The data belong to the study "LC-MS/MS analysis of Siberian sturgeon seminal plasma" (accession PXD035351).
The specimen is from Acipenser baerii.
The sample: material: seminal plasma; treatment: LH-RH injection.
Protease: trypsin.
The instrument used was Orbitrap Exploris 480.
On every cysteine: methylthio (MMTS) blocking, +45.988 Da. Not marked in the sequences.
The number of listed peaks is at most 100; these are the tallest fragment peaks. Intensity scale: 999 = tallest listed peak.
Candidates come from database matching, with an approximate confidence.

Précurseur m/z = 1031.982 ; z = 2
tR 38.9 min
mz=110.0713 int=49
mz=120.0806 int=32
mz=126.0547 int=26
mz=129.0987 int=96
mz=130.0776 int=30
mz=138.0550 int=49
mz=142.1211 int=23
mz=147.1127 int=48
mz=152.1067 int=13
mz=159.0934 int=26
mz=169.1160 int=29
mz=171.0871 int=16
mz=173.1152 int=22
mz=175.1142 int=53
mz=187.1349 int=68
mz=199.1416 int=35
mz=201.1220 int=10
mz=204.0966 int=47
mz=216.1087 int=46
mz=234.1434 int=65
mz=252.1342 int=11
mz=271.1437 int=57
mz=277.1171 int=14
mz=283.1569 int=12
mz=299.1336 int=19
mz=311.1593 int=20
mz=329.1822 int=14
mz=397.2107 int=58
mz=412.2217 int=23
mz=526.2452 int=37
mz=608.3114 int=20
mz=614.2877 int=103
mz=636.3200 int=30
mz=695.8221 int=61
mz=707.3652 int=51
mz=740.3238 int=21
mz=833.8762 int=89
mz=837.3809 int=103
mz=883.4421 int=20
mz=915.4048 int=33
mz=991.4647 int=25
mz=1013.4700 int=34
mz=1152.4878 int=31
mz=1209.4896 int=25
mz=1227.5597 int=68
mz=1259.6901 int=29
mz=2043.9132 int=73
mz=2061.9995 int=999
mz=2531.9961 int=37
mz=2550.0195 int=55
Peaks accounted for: {"614.2877": "b13 2+", "833.8762": "b16 2+", "1227.5597": "b13", "234.1434": "y2", "695.8221": "b14 2+", "397.2107": "y3", "707.3652": "b7", "110.0713": "Imm-H", "147.1127": "y1", "526.2452": "y4", "915.4048": "b17 2+", "120.0806": "Imm-F", "1152.4878": "y10", "636.3200": "b6"}
Possible identities:
- GREGHVAGFGMGAYFEYSK, 0.99
Modifications: none
Elemental formula: C93H131N25O27S
Calculated mass: 2061.9367 Da
Explained intensity: 26%
Cleavages seen: 9 of 18
Precursor neutral mass: 2061.949 Da
Residues the ladder does not order: G1-V6, G8-F9, G10-A13